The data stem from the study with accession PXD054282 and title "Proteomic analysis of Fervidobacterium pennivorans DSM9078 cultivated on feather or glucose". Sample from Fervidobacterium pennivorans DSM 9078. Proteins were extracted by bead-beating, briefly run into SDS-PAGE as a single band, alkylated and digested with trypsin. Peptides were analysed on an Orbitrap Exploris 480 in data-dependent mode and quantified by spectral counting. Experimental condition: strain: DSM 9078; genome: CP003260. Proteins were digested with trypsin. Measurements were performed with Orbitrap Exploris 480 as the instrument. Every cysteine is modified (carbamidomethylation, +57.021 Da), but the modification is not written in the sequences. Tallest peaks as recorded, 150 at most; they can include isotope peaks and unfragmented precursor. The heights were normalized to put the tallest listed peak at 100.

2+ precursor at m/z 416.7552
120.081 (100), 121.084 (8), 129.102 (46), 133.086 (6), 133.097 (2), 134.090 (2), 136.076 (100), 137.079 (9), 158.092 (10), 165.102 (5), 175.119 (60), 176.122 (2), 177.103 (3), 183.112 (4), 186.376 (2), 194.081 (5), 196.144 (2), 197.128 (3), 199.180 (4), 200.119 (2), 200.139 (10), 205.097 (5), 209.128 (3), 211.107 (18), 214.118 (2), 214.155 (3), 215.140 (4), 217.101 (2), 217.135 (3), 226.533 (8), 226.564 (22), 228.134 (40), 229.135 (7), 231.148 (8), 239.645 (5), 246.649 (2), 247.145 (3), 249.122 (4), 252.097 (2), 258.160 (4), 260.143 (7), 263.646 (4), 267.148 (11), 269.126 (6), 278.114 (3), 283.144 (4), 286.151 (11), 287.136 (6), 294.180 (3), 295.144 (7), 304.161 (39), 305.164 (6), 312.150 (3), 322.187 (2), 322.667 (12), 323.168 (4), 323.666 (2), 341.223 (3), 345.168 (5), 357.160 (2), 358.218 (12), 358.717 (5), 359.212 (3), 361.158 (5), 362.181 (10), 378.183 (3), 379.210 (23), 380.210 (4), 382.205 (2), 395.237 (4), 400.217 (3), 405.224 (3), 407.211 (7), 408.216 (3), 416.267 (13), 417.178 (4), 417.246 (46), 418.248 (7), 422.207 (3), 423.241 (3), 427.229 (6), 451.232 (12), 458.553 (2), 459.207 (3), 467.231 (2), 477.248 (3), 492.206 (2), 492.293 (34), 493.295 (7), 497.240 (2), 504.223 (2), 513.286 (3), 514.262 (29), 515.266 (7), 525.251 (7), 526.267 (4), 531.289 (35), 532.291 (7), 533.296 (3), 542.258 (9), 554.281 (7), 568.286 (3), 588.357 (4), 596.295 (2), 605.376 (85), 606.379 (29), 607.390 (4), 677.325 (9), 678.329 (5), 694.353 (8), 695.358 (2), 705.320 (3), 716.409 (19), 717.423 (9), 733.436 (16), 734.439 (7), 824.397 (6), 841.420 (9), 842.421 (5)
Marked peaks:
mz,ion
175.119,y1 +R
322.187,y2 +F
379.210,y3 +G
492.293,y4 +I
246.649,y4++
605.376,y5 +L
733.436,y6 +Q
228.134,b2 +VQ
158.092,y1-NH3
362.181,y3-NH3
716.409,y6-NH3
211.107,b2-NH3
200.139,a2
177.103,int(GF-CO)
205.097,int(GF)
120.081,imm(F)
121.084,imm(F) M+1
176.122,y1 M+1
229.135,b2 M+1
380.210,y3 M+1
493.295,y4 M+1
606.379,y5 M+1
734.439,y6 M+1
Suggested sequence: VQLIGFR
Assignment confidence: 99%
Modifications: none; Mass error: -1.0 ppm; Bond coverage: 6 of 6; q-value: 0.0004; From protein: Actin-like ATPase involved in cell division (Ferpe_0455, H9UAQ1); Position in protein: 388-394; Organism: Fervidobacterium pennivorans; Observed mass: 831.496 Da; Order not fixed by the main ion series: none
Likely also present: MKFFYNLER (3+, m/z 416.55): b2 260.143, y2 304.161, b3 407.211, y3 417.246, y4 531.289, b4 554.281, y5 694.353, y6 841.420